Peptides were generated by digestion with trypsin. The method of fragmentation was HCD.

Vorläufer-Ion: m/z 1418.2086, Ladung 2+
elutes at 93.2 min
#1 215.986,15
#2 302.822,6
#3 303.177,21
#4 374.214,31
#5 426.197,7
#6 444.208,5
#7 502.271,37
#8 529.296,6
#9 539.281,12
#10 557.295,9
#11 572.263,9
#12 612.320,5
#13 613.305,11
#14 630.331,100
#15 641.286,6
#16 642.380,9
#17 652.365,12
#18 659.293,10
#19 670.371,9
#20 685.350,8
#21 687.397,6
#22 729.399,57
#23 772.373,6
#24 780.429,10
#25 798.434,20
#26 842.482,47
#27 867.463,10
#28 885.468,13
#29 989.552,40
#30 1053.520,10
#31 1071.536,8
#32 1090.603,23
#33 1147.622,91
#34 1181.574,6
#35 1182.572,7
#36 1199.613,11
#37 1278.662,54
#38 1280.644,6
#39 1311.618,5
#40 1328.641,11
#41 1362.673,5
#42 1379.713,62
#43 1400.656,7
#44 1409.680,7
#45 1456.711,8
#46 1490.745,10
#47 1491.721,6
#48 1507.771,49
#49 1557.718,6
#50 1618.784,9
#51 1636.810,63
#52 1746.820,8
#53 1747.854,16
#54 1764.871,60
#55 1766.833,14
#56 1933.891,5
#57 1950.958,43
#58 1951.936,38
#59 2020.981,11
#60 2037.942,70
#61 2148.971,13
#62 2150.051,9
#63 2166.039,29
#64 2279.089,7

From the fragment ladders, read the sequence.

A neutral mass of 2834.403 Da follows from the precursor at m/z 1418.2086 with charge 2+.

y-ion series, C-terminus onward, starting at 19.018 (water plus a proton):
y2 303.177: +284.159 = a gap, perhaps Q + R
y3 374.214: +71.037 = A
y4 502.271: +128.057 = Q
y5 630.331: +128.060 = Q
y6 729.399: +99.068 = V
y7 842.482: +113.083 = L/I
y8 989.552: +147.070 = F
y9 1090.603: +101.051 = T
y10 1147.622: +57.019 = G
y11 1278.662: +131.040 = M
y12 1379.713: +101.051 = T
y13 1507.771: +128.058 = Q
y14 1636.810: +129.039 = E
y15 1764.871: +128.061 = Q
y16 1950.958: +186.087 = W
y18 2166.039: +215.081 = a gap, perhaps N + T, or Q + S
Beyond the last y ion, up to the whole peptide (MH+): 669.37 = a stretch of undetermined residues

b-ion ladder, read starting at the N-terminus, from a single proton (1.007):
b ion 557.295: +556.288 = a stretch of undetermined residues
b ion 670.371: +113.076 = L/I
b ion 798.434: +128.063 = Q
b ion 885.468: +87.034 = S
b ion 1071.536: +186.068 = W
b ion 1199.613: +128.077 = Q
b ion 1328.641: +129.028 = E
b ion 1456.711: +128.070 = Q

Together the steps give [556.288]LQSWQEQTMGTFLVQQA[284.159], with each open stretch written as its mass. Any L could be I.

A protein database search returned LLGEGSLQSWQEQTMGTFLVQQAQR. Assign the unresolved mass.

556.288: LLGEGS, 556.286 by calculation
284.159: QR, 284.160 by calculation
Peptide mass: 2834.402 Da (calculated).

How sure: 0.99
Ion assignments: 303.18 -> y2, 374.21 -> y3, 502.27 -> y4, 529.30 -> a6, 539.28 -> b6-H2O, 557.30 -> b6, 613.31 -> y5-NH3, 630.33 -> y5, 642.38 -> a7, 652.37 -> b7-H2O, 670.37 -> b7, 729.40 -> y6, 780.43 -> b8-H2O, 798.43 -> b8, 842.48 -> y7, 867.46 -> b9-H2O, 885.47 -> b9, 989.55 -> y8, 1071.54 -> b10, 1090.60 -> y9, 1147.62 -> y10, 1182.57 -> b11-NH3, 1199.61 -> b11, 1278.66 -> y11, 1311.62 -> b12-NH3, 1328.64 -> b12, 1362.67 -> y12-NH3, 1379.71 -> y12, 1409.68 -> precursor-NH3++, 1456.71 -> b13, 1490.75 -> y13-NH3, 1507.77 -> y13, 1618.78 -> y14-H2O, 1636.81 -> y14, 1747.85 -> y15-NH3, 1764.87 -> y15, 1950.96 -> y16, 2166.04 -> y18